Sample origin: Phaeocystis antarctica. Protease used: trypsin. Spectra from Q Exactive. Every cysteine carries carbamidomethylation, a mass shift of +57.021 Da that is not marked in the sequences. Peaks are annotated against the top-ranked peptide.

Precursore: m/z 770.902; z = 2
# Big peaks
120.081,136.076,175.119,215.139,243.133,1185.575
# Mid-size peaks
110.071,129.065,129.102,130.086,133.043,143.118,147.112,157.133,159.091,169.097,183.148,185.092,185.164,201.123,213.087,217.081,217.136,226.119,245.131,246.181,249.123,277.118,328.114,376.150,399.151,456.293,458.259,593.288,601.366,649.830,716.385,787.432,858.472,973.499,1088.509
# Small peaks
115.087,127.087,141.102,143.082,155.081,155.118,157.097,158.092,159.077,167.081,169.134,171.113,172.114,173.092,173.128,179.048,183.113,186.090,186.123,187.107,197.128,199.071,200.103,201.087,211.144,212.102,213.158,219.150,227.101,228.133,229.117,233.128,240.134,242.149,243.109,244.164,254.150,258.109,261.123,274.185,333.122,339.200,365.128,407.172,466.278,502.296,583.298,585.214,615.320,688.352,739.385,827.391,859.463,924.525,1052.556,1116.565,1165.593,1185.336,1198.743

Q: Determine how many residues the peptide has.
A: Number of residues: 14.

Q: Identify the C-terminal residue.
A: Arginine [R].

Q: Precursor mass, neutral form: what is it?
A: Result 1539.789 Da; calc: (m/z − 1.00728) × 2.

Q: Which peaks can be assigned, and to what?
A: 175.119 y1 | 274.185 y2 | 502.296 y4 | 601.366 y5 | 716.385 y6 | 787.432 y7 | 858.472 y8 | 973.499 y9 | 1088.509 y10 | 1185.575 y11 | 593.288 y11++ | 649.830 y12++ | 243.133 b2 | 158.092 y1-NH3 | 215.139 a2 | 258.109 int(DAA) | 328.114 int(PDD) | 399.151 int(PDDA) | 585.214 int(PDDAAD)

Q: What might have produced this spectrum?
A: IELPDDAADVEVVR (prob. 90%)

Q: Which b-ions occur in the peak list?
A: b2.

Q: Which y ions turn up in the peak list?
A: y1, y2, y4, y5, y6, y7, y8, y9, y10, y11 and y12.

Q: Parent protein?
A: D-arabinono-1,4-lactone oxidase C-terminal domain-containing protein (PANT1444_LOCUS980, A0A7S0DY42), residues 190 to 203.